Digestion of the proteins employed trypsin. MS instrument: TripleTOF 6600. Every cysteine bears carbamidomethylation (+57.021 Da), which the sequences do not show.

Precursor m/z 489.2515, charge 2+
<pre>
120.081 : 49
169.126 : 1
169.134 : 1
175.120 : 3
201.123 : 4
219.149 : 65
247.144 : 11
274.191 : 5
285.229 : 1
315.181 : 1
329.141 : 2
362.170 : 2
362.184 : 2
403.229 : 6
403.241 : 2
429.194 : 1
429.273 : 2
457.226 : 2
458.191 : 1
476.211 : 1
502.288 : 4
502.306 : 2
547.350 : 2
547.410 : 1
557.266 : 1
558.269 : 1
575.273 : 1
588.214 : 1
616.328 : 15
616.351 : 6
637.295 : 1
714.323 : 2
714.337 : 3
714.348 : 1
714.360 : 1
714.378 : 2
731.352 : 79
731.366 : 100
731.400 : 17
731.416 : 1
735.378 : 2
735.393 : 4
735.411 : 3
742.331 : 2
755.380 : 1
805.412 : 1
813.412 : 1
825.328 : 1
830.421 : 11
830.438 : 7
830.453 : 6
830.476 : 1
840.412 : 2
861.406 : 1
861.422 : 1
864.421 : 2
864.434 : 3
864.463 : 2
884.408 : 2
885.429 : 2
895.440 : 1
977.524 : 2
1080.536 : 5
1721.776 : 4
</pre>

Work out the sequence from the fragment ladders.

The 2+ precursor at m/z 489.2515 corresponds to a neutral mass of 976.488 Da.

y series read C-terminus first; origin at water plus a proton (19.018):
y1 175.120: +156.102 = R
y2 274.191: +99.071 = V
y3 403.229: +129.038 = E
y4 502.306: +99.077 = V
y5 616.351: +114.045 = N
y6 731.366: +115.015 = D
y7 830.438: +99.072 = V
Beyond the last y ion, up to the whole peptide (MH+): 147.06 = F

With a proton (1.007) as the starting point, the b ladder from the N-terminus reads:
b2 247.144: +246.137 = a mass that would fit F + V
b3 362.170: +115.026 = D
b4 476.211: +114.041 = N
b5 575.273: +99.062 = V
The whole peptide (MH+ - H2O) lies 384.21 above the last b ion, matching a gap, not read here

The sequence assigned to this spectrum is FVDNVEVR, and its computed mass is 976.498 Da.

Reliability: confident
Peak identities: immonium F (120.081), y1 (175.120), a2 (219.149), b2 (247.144), y2 (274.191), b3 (362.170), y3 (403.229), internal DNVE (458.191), b4 (476.211), y4 (502.306), b5-H2O (557.266), b5 (575.273), y5 (616.351), y6-NH3 (714.337), y6 (731.366), y7-NH3 (813.412), y7 (830.438)